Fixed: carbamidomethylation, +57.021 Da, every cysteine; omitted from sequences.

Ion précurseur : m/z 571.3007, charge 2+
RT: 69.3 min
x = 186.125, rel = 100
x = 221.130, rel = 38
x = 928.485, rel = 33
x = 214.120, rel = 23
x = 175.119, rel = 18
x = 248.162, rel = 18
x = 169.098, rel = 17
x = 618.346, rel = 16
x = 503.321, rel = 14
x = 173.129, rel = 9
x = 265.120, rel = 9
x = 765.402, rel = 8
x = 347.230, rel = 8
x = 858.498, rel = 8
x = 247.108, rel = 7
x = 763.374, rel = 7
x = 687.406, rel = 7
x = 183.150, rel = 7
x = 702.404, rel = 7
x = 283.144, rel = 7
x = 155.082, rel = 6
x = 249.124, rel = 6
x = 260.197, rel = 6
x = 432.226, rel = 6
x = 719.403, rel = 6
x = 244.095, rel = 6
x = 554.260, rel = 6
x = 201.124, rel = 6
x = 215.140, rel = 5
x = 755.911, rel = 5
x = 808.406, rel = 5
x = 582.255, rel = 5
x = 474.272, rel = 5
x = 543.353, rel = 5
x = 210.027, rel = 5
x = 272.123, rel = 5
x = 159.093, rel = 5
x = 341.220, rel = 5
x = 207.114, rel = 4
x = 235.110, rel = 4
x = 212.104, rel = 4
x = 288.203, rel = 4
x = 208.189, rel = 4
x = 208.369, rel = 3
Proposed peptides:
1. NVYFDGVVTK, 99%
Molecular formula: C53H80N12O16
Calculated mass: 1140.5815 Da
Intensity explained: 48%
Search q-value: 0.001
Order not fixed by the main ion series: N1-V2, Y3-F4, G6-V7, T9-K10
Fragment assignments:
y(2)	248.162
y(3)	347.230
y(5)	503.321
y(6)	618.346
y(8)	928.485
b(2)	214.120
a(2)	186.125
internal VT-CO	173.129
internal VT	201.124
internal DGV	272.123

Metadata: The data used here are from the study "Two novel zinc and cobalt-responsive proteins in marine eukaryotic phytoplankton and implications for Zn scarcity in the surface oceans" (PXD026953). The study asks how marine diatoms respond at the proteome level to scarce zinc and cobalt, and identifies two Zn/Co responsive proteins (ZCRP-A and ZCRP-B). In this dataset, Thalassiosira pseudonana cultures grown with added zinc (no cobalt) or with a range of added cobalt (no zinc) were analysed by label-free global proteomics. Sample details: organism: Thalassiosira pseudonana; strain: CCMP1335; material: whole cells; treatment: cobalt added (no zinc); time: log phase; medium: EDTA-buffered trace metal seawater medium. Digestion was done with trypsin. The instrument used was Q Exactive.